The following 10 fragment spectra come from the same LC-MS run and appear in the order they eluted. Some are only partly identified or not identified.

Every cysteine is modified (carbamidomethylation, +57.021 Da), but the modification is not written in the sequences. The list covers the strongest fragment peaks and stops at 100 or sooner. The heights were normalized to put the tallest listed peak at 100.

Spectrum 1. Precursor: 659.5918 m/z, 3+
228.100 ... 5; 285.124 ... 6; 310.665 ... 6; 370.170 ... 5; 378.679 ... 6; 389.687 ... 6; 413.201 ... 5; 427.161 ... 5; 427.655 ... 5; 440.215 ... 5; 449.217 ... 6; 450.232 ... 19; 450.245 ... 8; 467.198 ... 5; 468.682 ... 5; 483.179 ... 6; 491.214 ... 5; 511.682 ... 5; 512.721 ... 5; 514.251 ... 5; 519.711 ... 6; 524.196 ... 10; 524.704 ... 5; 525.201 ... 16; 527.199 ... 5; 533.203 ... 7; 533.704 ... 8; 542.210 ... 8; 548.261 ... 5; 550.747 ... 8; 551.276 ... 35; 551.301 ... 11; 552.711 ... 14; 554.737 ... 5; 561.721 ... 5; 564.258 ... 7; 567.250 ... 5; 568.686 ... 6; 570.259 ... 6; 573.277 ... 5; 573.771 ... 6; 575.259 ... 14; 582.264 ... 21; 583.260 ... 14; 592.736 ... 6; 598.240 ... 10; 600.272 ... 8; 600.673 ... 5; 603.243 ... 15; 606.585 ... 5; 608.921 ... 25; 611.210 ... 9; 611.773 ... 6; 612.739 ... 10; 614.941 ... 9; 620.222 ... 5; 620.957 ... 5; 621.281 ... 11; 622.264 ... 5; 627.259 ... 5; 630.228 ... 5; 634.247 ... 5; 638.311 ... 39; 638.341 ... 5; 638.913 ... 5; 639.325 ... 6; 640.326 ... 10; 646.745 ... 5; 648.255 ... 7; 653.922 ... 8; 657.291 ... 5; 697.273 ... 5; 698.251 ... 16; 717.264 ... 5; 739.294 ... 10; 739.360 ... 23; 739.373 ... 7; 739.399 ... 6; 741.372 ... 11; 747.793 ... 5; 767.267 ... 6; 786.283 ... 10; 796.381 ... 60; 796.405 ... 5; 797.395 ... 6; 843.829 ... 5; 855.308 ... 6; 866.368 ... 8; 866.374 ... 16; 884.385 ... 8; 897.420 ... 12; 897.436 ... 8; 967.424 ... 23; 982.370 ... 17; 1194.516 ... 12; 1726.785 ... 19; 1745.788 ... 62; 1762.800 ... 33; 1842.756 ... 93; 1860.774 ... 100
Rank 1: SRTGS(+79.97)ES(+79.97)SQTGTSTTSSR - 35% / S(+79.97)RTGSES(+79.97)SQTGTSTTSSR - 20% / SRTGS(+79.97)ESS(+79.97)QTGTSTTSSR - 15% / SRT(+79.97)GSES(+79.97)SQTGTSTTSSR - 10% / something unlisted - 20%
Localization is not certain.
Explained peaks, assuming the first: y8 at 796.381 | y6 at 638.311 | y5 at 551.276 | y7 at 739.360 | y4 at 450.232 | b9-H3PO4 at 982.370 | b6 at 698.251 | y9 at 897.420 | y6-NH3 at 621.281 | y14-H3PO4++ at 739.294 | parent-NH3+++ at 653.922 | b10-H3PO4++ at 542.210 | b6-H3PO4 at 600.272 | y8-H2O++ at 389.687 | y9++ at 449.217 | b7-H3PO4 at 767.267 | b8-H3PO4++ at 427.655 | y9-H2O++ at 440.215

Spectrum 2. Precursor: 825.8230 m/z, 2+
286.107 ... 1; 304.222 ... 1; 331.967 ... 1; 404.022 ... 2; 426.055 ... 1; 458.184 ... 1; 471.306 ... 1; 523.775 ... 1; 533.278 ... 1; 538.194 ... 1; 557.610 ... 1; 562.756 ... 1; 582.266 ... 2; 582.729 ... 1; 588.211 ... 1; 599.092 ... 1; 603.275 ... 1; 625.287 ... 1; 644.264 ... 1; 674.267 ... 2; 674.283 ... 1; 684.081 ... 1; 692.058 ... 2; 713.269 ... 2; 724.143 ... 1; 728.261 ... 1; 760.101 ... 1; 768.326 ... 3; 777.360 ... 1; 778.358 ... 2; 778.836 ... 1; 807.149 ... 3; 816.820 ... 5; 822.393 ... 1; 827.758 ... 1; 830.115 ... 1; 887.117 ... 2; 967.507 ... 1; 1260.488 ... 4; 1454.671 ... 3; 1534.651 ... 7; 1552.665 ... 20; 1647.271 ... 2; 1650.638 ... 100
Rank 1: SSESPSSS(+79.97)PSS(+79.97)PARK - 35% / SSESPSS(+79.97)SPSS(+79.97)PARK - 15% / SSESPS(+79.97)SSPSS(+79.97)PARK - 15% / SSESPSSS(+79.97)PS(+79.97)SPARK - 5% / something unlisted - 30%
Localization is not certain.
Explained peaks, assuming the first: parent at 1650.638 | parent-H2O++ at 816.820 | y11 at 1260.488 | y12++ at 674.267 | y7 at 822.393 | y12-H3PO4++ at 625.287 | y4 at 471.306 | b7-H2O at 644.264 | b3-H2O at 286.107

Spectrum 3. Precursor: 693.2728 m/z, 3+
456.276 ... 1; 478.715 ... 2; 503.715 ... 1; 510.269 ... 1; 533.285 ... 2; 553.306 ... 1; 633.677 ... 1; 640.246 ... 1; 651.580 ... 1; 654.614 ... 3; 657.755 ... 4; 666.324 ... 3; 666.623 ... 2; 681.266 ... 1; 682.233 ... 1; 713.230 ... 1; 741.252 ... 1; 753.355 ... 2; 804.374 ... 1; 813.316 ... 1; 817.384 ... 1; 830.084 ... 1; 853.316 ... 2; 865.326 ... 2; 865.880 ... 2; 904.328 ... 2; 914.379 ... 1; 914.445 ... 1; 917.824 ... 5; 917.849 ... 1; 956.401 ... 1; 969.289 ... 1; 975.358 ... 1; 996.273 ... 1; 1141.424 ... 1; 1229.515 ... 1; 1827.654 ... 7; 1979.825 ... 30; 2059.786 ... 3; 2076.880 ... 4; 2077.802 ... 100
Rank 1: HIVSNDSS(+79.97)DSDDESHEPK - 50% / HIVSNDSSDS(+79.97)DDESHEPK - 35% / something unlisted - 15%
Localization is not certain.
Explained peaks, assuming the first: parent at 2077.802 | y16 at 1827.654 | b16++ at 917.824 | y12-H3PO4++ at 657.755 | b6 at 666.324 | b15++ at 853.316 | b7 at 753.355 | b5-H2O at 533.285 | y10-NH3 at 1141.424 | b13++ at 741.252 | y8 at 956.401 | y4 at 510.269

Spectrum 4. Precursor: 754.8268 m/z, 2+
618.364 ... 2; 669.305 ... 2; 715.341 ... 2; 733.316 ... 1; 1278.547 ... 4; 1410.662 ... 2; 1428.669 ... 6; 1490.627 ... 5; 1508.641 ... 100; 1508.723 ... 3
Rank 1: TESGY(+79.97)GSESSLRR - 35% / TESGYGS(+79.97)ESSLRR - 10% / TES(+79.97)GYGSESSLRR - 10% / something unlisted - 45%
Localization is not certain.
Explained peaks, assuming the first: parent at 1508.641 | y11 at 1278.547 | y5 at 618.364

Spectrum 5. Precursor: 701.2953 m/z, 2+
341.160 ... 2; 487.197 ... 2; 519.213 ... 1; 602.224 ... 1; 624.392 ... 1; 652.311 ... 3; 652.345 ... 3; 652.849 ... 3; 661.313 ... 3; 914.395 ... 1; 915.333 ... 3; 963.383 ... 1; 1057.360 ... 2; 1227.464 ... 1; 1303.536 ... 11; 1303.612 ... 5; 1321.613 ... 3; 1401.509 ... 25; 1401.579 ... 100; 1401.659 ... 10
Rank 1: (-17.03)-QSNETY(+79.97)RDAVR - 50% / (-17.03)-QS(+79.97)NETYRDAVR - 5% / something unlisted - 45%
Localization is not certain.
Explained peaks, assuming the first: parent at 1401.579 | parent-H3PO4++ at 652.311 | b8 at 1057.360 | b10 at 1227.464

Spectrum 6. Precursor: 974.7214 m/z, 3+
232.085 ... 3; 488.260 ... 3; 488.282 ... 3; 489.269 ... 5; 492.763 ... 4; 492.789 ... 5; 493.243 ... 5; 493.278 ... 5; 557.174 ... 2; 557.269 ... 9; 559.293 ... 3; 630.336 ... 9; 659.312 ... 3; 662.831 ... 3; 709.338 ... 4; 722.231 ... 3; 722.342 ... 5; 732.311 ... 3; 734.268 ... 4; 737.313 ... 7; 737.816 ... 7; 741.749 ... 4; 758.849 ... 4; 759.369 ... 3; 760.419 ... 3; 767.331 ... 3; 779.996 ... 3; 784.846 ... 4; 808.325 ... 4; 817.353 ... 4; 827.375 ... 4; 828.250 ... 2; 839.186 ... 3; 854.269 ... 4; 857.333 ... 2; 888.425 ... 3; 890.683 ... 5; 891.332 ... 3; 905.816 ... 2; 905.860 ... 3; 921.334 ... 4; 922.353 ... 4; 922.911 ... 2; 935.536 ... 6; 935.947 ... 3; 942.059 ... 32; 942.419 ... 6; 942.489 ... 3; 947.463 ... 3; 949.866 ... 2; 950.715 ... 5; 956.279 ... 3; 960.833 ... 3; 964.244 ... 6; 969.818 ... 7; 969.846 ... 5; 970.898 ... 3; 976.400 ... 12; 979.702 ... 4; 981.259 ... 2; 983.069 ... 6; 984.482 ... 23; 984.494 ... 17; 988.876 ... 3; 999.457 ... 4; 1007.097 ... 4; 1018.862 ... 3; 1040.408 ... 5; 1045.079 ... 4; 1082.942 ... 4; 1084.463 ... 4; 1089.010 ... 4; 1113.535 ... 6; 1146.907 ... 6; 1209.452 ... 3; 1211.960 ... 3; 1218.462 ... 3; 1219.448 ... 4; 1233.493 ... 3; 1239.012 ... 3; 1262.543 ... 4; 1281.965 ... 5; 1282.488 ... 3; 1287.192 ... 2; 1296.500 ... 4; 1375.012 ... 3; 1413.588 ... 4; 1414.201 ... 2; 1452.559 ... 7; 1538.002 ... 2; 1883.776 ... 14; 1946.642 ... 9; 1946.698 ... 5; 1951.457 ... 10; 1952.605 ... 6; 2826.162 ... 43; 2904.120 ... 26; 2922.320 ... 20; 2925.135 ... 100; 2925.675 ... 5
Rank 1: T(+79.97)TESGSDS(+79.97)ESKPDQEAEPQEAAGAQGR - 25% / T(+79.97)TES(+79.97)GSDSESKPDQEAEPQEAAGAQGR - 10% / TTES(+79.97)GSDS(+79.97)ESKPDQEAEPQEAAGAQGR - 10% / TT(+79.97)ESGSDS(+79.97)ESKPDQEAEPQEAAGAQGR - 10% / something unlisted - 45%
Localization is not certain.
Explained peaks, assuming the first: parent-H3PO4+++ at 942.059 | y10 at 984.482 | y11++ at 557.269 | y7 at 630.336 | b17++ at 969.818 | b20++ at 1146.907 | y11 at 1113.535 | b24++ at 1281.965 | y19++ at 999.457 | y20++ at 1082.942 | y16++ at 827.375 | y6 at 559.293 | y8 at 759.369 | y5 at 488.260 | b9-H3PO4 at 956.279 | b22-NH3++ at 1209.452 | b17-H2O++ at 960.833

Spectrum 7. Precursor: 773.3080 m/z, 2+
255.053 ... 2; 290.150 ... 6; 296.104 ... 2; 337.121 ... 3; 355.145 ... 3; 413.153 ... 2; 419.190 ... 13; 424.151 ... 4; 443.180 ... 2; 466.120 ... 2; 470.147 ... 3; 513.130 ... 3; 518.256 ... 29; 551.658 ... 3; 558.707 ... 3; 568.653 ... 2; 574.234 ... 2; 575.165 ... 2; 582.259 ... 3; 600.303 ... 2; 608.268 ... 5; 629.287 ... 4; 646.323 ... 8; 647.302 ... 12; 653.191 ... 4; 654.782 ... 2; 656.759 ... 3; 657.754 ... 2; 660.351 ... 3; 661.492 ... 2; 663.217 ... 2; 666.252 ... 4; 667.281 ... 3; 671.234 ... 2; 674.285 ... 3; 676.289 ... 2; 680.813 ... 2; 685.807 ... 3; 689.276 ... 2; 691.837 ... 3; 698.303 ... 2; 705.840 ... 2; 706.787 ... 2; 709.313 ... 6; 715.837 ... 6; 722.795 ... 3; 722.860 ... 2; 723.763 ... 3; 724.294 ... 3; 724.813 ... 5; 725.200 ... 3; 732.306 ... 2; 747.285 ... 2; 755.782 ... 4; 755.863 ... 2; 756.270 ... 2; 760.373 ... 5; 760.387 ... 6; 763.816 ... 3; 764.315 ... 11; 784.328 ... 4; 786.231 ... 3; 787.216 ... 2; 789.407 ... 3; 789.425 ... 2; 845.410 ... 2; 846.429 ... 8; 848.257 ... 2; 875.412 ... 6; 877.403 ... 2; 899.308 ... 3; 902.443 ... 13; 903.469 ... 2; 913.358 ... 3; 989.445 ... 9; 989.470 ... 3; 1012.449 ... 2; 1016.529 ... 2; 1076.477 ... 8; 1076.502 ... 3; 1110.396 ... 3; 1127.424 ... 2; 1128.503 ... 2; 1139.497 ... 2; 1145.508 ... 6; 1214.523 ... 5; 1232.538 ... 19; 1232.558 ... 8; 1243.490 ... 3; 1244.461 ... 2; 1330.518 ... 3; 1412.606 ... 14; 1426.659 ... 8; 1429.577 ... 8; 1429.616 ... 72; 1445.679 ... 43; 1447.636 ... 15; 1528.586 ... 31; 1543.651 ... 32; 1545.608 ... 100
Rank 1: TNSS(+79.97)SNDLEVEDR - 90% / TNS(+79.97)SSNDLEVEDR - 5%
Localization is not certain.
Molecular formula: C56H93N18O31P; Error: +1.5 ppm
Explained peaks, assuming the first: parent at 1545.608 | y4 at 518.256 | y11-H3PO4 at 1232.538 | y3 at 419.190 | y5 at 647.302 | parent-H2O++ at 764.315 | y8 at 989.445 | y9 at 1076.477 | y10-H3PO4 at 1145.508 | y7 at 875.412 | y6 at 760.387 | y2 at 290.150 | b6-H2O at 653.191 | y5-H2O at 629.287 | b8 at 899.308 | b10-NH3 at 1110.396 | y10 at 1243.490 | y11-H2O++ at 656.759 | y11 at 1330.518 | y12++ at 722.795 | b7 at 786.231 | b10 at 1127.424

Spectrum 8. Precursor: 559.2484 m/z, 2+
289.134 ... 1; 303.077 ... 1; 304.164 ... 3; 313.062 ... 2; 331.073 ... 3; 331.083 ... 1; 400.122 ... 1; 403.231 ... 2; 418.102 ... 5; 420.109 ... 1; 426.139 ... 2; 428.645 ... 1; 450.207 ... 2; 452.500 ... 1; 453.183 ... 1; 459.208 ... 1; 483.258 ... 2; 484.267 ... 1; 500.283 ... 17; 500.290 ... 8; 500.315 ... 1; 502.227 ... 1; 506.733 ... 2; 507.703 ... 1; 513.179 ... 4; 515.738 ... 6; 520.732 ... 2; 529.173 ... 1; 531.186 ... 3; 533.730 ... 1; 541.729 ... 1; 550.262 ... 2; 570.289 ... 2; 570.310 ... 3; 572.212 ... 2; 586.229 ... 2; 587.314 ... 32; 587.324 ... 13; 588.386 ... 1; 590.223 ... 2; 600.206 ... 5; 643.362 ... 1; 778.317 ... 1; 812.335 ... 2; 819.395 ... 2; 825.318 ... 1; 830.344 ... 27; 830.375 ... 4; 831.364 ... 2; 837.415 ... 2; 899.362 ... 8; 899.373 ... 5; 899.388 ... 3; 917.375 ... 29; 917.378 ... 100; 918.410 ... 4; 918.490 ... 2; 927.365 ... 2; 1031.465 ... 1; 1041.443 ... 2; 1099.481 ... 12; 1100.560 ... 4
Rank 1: SLSY(+79.97)SPVER - 99%
Molecular formula: C45H73N12O19P; Error: -2.7 ppm
Explained peaks: y7 at 917.378 | y5 at 587.314 | y6 at 830.344 | y4 at 500.283 | y7-H2O at 899.362 | y8++ at 515.738 | internal-SY(+79.97)S at 418.102 | b5-H2O at 600.206 | b4-H2O at 513.179 | y2 at 304.164 | b4 at 531.186 | y8-H2O++ at 506.733 | y3 at 403.231 | y6-H2O at 812.335 | y4-NH3 at 483.258 | y5-NH3 at 570.289

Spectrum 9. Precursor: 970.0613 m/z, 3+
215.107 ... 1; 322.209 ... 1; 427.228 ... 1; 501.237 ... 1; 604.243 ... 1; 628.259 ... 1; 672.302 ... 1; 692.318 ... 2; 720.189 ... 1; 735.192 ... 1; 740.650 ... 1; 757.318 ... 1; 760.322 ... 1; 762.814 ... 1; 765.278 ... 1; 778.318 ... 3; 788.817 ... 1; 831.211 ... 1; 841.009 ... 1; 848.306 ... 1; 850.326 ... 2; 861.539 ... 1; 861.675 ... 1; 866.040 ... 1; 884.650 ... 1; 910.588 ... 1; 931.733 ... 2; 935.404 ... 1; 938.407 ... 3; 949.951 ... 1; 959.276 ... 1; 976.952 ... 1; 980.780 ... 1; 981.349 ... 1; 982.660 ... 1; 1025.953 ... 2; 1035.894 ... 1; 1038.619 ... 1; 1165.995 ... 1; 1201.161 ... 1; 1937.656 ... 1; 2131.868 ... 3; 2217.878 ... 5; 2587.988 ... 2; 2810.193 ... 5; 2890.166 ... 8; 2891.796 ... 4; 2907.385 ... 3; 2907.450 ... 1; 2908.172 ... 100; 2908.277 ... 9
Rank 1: none found

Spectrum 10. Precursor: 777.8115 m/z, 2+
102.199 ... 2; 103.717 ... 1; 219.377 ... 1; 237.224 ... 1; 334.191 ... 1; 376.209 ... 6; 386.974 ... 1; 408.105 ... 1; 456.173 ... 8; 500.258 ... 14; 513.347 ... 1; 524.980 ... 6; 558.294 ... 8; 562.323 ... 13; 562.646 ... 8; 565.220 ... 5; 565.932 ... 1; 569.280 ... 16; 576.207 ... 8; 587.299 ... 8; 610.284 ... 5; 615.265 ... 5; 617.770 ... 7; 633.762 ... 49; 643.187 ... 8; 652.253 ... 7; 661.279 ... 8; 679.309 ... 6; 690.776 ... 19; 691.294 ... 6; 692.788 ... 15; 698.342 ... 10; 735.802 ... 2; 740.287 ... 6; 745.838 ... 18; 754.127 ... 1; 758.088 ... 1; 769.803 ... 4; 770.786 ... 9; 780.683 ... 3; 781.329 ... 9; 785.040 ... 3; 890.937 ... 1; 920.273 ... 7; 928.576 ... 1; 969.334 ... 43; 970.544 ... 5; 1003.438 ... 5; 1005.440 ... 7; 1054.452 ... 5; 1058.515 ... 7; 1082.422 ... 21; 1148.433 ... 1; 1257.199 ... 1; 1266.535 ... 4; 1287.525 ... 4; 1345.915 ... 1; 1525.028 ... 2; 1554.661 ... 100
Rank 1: SSNPSISDDSY(+79.97)FR - 99%
Molecular formula: C62H92N17O28P; Error: +3.2 ppm
Explained peaks: y10++ at 633.762 | y7 at 969.334 | y8 at 1082.422 | y11++ at 690.776 | b5-NH3 at 456.173 | y4 at 652.253 | internal-PSISDD at 615.265 | y3 at 565.220

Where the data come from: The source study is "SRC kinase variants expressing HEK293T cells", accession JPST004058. Sample origin: Homo sapiens. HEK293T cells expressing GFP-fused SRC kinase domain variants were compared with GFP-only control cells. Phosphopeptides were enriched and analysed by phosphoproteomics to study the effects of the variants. Recorded for this sample: strain: HEK293T; material: cell lysate; extract: TiO2 phosphopeptide enrichment. Enzyme: trypsin.